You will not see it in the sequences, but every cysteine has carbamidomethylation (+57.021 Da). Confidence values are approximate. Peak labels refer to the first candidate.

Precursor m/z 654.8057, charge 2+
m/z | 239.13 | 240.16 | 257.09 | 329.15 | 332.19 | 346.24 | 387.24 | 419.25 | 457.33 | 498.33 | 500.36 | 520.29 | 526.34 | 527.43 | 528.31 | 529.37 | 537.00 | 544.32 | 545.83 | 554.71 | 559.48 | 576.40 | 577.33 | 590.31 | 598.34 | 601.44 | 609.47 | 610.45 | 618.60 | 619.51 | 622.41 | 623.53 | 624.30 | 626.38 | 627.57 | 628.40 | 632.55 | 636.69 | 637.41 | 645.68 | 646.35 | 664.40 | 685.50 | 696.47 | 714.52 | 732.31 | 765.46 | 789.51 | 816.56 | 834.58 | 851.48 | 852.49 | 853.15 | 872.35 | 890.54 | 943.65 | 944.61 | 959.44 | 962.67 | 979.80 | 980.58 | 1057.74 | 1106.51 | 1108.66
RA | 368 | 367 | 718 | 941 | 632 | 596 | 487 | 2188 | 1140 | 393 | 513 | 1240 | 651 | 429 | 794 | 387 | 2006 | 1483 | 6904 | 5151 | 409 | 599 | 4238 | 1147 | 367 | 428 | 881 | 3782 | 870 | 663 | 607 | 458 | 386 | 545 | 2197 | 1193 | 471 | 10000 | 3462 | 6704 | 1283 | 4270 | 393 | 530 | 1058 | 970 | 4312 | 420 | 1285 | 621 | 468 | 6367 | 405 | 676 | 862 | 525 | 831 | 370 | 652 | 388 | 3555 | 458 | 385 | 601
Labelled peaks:
  332.19 y2 +FR(+10)
  419.25 y3 +S
  520.29 y4 +T
  577.33 y5 +G
  664.40 y6 +S
  765.46 y7 +T
  852.49 y8 +S
  980.58 y9 +Q
  1108.66 y10 +Q
  554.71 y10(2+)
  329.15 b3 +AEQ
  457.33 b4 +Q
  544.32 b5 +S
  732.31 b7 +TS
  789.51 b8 +G
  890.54 b9 +T
  526.34 b5-H2O
  872.35 b9-H2O
  959.44 b10-H2O
  1106.51 b11-H2O
  645.68 p-H2O(2+)
Peptide: AEQQSTSGTSFR(+10) (prob. 99%)
PTMs: a heavy SILAC label on R12
Mass error: -1.0 ppm
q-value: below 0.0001
Protein: Formimidoylglutamase (hutG, A6QJH5)
Position in protein: 162-173
Neutral mass: 1307.597 Da

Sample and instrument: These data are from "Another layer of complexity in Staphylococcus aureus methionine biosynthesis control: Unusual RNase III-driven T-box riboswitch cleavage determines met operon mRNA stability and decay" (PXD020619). The biological source of the sample is Staphylococcus aureus subsp. aureus str. Newman. Protease for the digest: trypsin. Peptide fragmentation: CID. The fragment scans are low resolution (about ±0.5 m/z).